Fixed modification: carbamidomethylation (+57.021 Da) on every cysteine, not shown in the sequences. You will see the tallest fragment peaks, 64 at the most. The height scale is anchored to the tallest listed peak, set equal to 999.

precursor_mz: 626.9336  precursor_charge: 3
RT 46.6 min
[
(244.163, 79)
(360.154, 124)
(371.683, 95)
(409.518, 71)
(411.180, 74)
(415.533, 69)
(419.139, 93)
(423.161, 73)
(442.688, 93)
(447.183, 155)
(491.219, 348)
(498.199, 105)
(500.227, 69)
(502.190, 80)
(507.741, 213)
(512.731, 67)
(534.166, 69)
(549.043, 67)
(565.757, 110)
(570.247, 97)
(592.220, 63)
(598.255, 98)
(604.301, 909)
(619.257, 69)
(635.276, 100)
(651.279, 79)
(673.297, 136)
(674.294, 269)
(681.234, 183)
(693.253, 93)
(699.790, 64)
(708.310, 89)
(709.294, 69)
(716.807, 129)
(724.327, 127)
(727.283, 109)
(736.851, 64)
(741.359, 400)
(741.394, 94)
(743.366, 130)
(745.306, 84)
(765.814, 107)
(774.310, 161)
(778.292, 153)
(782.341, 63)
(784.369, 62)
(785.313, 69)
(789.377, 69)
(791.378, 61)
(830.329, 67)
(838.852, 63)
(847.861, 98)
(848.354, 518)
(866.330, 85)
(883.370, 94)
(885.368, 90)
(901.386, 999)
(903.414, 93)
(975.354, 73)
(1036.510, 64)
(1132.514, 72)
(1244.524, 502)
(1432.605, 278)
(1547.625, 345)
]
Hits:
  SPFDSTDDICHLNSDR	very strong
Elemental formula: C76H115N23O31S
Mass error: -3.2 ppm
Share of listed intensity explained: 57%
Cleavages seen: 10 of 15
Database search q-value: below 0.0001
Protein: Collagen alpha-6(VI) chain isoform X1 (col6a4a, A0A6P6R225)
Observed mass: 1877.779 Da
Order not shown by the fragments: S1-P2, N13-R16
Peak annotations:
901.386 y7
604.301 y5
1244.524 y10
741.359 y6
491.219 y4
1547.625 y13
1432.605 y12
507.741 y8++
774.310 y13++
447.183 b4
673.297 y11++
716.807 y12++
724.327 y6-NH3
360.154 y3-NH3
765.814 y13-NH3++
635.276 b6
847.861 y14++
883.370 y7-H2O
419.139 internal DSTD
442.688 y7-NH3++
411.180 internal ICH
838.852 y14-H2O++

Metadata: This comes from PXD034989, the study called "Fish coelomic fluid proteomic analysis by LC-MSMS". Proteolysis: trypsin. What were the spectra measured on? timsTOF Pro.